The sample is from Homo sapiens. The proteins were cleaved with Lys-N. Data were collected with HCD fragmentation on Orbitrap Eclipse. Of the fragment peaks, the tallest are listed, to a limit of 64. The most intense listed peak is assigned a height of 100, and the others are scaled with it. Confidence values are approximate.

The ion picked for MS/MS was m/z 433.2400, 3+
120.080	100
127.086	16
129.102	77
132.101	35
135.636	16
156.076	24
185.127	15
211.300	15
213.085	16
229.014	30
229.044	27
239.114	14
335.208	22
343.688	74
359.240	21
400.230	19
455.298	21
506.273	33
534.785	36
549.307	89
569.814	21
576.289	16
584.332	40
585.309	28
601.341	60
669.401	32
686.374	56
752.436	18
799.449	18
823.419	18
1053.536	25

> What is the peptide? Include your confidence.
KTGPN(deam)LHGLFGR [90%]

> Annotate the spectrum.
imm. F at 120.08, internal PN(deam) at 213.09, y6^2 at 343.69, y7^2 at 400.23, y9^2 at 506.27, y10^2 at 534.79, y5 at 549.31, y11^2 at 585.31, y6 at 686.37, y7 at 799.45